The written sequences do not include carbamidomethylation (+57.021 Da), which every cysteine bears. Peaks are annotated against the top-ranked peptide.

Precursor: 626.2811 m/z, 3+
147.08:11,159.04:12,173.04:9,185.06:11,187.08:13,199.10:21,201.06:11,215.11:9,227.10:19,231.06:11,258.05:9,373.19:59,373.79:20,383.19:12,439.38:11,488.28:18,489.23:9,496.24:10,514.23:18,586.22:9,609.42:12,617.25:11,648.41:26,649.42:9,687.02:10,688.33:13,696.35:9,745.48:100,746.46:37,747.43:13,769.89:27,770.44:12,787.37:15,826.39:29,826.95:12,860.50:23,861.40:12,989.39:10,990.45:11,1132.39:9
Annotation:
y6 745.48
y6 2+ 373.19
y6 M+1 746.46
y5 648.41
y7 860.50
y4 488.28
b5 514.23
b7 787.37
b4 383.19
b6-H2O 609.42
y7 M+1 861.40
b5-H2O 496.24
b10 1132.39
y5 M+1 649.42
Candidate: GSHTMLCTEDPCSRLI
Probability correct: 0.99
Mods: only the fixed ones
Formula: C75H125N23O27S3
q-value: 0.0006
Protein match: Desmoglein-3 (DSG3, P32926)
Location: 984-999
Taxon: Homo sapiens
Measured neutral mass: 1875.821 Da
Order not fixed by the main ion series: G1-T4, L6-C7, T8-E9, S13-I16

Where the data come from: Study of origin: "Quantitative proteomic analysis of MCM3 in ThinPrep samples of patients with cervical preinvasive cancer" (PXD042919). Origin (species): Homo sapiens. The peptides come from proteins digested with trypsin. The fragment scans are low resolution (about ±0.5 m/z).